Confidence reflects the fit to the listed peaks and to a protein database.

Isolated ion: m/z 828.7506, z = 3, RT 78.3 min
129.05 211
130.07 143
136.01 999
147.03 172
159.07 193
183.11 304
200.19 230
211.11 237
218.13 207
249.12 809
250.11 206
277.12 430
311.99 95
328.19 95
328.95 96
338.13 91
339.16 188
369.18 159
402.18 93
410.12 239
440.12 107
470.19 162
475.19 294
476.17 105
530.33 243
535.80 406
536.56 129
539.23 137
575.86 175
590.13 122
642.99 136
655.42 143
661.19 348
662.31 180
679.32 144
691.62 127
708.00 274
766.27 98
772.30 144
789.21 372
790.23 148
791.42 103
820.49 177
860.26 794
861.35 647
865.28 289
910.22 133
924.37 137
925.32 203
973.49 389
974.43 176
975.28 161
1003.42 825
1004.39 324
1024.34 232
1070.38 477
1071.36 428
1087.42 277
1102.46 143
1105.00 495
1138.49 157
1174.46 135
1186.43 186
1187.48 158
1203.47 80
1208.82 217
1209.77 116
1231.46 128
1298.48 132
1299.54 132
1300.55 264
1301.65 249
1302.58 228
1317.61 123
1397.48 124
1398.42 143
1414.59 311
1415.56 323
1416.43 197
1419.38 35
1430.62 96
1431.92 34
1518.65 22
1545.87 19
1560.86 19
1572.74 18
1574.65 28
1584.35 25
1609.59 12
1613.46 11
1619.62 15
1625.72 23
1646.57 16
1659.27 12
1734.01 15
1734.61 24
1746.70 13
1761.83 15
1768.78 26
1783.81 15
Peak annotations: y1 +K (147.03), y2 +A (218.13), y4 +WA (475.19), y5 +D (590.13), y6 +A (661.19), y7 +Q (789.21), y8 +A (860.26), y10 +PL (1070.38), y10(2+) (535.80), y12 +NN (1298.48), y19(2+) (1105.00), b2 +YL (277.12), b3 +Y (440.12), b4 +V (539.23), b7 +DRN (924.37), b8 +Y (1087.42), b9 +V (1186.43), b10 +N (1300.55), b11 +N (1414.59), b11(2+) (708.00), y1-18 (129.05), a2 (249.12), y9 or y17(2+) (973.49), y13 or b11-17 (1397.48), imm Y (136.01), imm W (159.07), y4 iso1 (476.17), y6 iso1 (662.31), y7 iso1 (790.23), b9 iso1 (1187.48), y12 iso1 (1299.54), b10 iso1 (1301.65), b11 iso1 (1415.56)
ID: YLYVDRNYVNNPLAQADWAAK
Conf.: near certain, 99%
Next best: none
PTMs: none | Monoisotopic mass: 2483.2234 Da | Bonds covered: 15 of 20

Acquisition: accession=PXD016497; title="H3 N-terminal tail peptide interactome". Origin (species): Xenopus laevis. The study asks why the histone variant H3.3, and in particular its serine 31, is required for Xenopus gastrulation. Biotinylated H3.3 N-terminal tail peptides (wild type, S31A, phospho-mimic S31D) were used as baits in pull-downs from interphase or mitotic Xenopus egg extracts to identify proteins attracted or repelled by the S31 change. Conditions of this sample: material: egg extract; extract: biotinylated H3.3 N-terminal tail peptide pull-down, streptavidin beads. Enzyme: trypsin. The measurements used Orbitrap Fusion as the mass spectrometer and HCD for fragmentation. Fragment m/z values are accurate only to about 0.5.